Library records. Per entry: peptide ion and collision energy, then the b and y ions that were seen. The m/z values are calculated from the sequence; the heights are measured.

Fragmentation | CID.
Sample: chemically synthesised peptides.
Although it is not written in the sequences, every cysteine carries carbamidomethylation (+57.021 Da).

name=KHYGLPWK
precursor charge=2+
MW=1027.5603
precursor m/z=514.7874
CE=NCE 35
147.113;1 (y1) | 266.161;2 (b2) | 272.168;7 (y4(2+)) | 300.169;1 (b5(2+)) |
333.192;1 (y2) | 382.211;1 (y6(2+)) | 429.224;2 (b3) | 430.245;5 (y3) |
441.735;2 (b7(2+)) | 450.740;100 (y7(2+)) | 486.246;1 (b4) | 543.329;1 (y4) |
599.330;4 (b5) | 600.350;5 (y5) | 696.383;1 (b6) | 763.414;13 (y6) |
882.462;3 (b7) | 900.473;21 (y7)
//

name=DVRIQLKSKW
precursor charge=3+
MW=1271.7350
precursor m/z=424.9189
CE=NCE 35
167.100;1 (y2(2+)) | 186.106;1 (b3(2+)) | 205.097;13 (y1) | 210.616;1 (y3(2+)) |
215.103;4 (b2) | 274.663;3 (y4(2+)) | 306.677;6 (b5(2+)) | 331.205;6 (y5(2+)) |
333.192;3 (y2) | 363.219;2 (b6(2+)) | 371.204;15 (b3) | 395.235;2 (y6(2+)) |
420.224;1 (y3) | 427.266;1 (b7(2+)) | 451.777;4 (y7(2+)) | 470.782;8 (b8(2+)) |
484.288;9 (b4) | 529.827;26 (y8(2+)) | 534.830;100 (b9(2+)) | 548.319;24 (y4) |
579.361;3 (y9(2+)) | 612.346;19 (b5) | 661.403;13 (y5) | 725.430;17 (b6) |
789.462;1 (y6) | 853.525;13 (b7) | 902.546;1 (y7) | 940.557;2 (b8)
//

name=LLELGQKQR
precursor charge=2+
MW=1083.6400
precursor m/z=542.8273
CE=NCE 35
175.119;7 (y1) | 227.175;30 (b2) | 280.169;1 (y4(2+)) | 303.178;18 (y2) |
308.680;5 (y5(2+)) | 356.218;30 (b3) | 365.222;29 (y6(2+)) | 429.743;68 (y7(2+)) |
431.272;18 (y3) | 469.302;8 (b4) | 486.285;59 (y8(2+)) | 526.324;5 (b5) |
559.331;14 (y4) | 616.353;100 (y5) | 654.382;5 (b6) | 729.437;69 (y6) |
782.477;4 (b7) | 858.479;69 (y7) | 910.536;11 (b8) | 971.563;2 (y8)
//

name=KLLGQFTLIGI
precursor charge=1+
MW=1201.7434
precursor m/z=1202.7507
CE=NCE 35
355.270;1 (b3) | 412.292;1 (b4) | 516.339;1 (y5) | 540.350;3 (b5) |
663.408;1 (y6) | 687.419;8 (b6) | 788.466;8 (b7) | 791.466;1 (y7) |
848.488;1 (y8) | 901.551;32 (b8) | 961.572;1 (y9) | 1014.635;100 (b9) |
1071.656;22 (b10) | 1074.656;1 (y10)
//